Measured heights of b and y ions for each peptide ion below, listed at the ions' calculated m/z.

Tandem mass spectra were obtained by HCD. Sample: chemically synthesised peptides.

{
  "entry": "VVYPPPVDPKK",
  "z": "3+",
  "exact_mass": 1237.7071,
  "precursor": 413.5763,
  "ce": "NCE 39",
  "x": [147.113,186.634,199.144,275.208,342.208,362.207,372.261,390.734,439.261,459.260,487.287,556.313,586.356,653.366,683.409,780.461,877.514],
  "h": [20,10,31,21,4,7,100,11,2,7,9,4,4,2,33,46,3],
  "ann": ["y1+","y3++","b2+","y2+","y6++","b3+","y3+","y7++","y8++","b4+","y4+","b5+","y5+","b6+","y6+","y7+","y8+"]
}

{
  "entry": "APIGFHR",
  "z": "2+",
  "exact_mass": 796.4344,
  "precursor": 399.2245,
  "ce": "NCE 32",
  "x": [169.097,175.119,258.638,312.178,315.180,363.706,459.246,516.268,629.352,726.405],
  "h": [24,19,2,4,4,22,7,100,65,9],
  "ann": ["b2+","y1+","y4++","y2+","y5++","y6++","y3+","y4+","y5+","y6+"]
}

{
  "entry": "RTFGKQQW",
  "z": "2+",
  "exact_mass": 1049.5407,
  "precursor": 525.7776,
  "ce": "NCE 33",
  "x": [205.097,258.156,333.156,359.703,405.224,423.733,462.246,589.309,590.341,718.399,793.399,846.458],
  "h": [50,9,22,36,18,61,64,5,100,98,10,23],
  "ann": ["y1+","b2+","y2+","b6++","b3+","b7++","b4+","y4+","b5+","b6+","y6+","b7+"]
}

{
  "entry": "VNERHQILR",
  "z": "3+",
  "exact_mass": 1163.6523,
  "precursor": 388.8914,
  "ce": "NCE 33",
  "x": [175.119,288.203,333.706,401.287,411.756,476.278,529.346,533.299,636.321,666.405],
  "h": [62,15,8,12,12,16,15,100,5,15],
  "ann": ["y1+","y2+","y5++","y3+","y6++","y7++","y4+","y8++","b5+","y5+"]
}

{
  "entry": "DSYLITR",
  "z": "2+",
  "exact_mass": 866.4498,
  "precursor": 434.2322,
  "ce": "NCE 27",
  "x": [175.119,203.066,276.167,333.203,366.130,389.251,479.214,502.335,665.398,752.430],
  "h": [9,14,20,5,11,89,3,100,60,2],
  "ann": ["y1+","b2+","y2+","y5++","b3+","y3+","b4+","y4+","y5+","y6+"]
}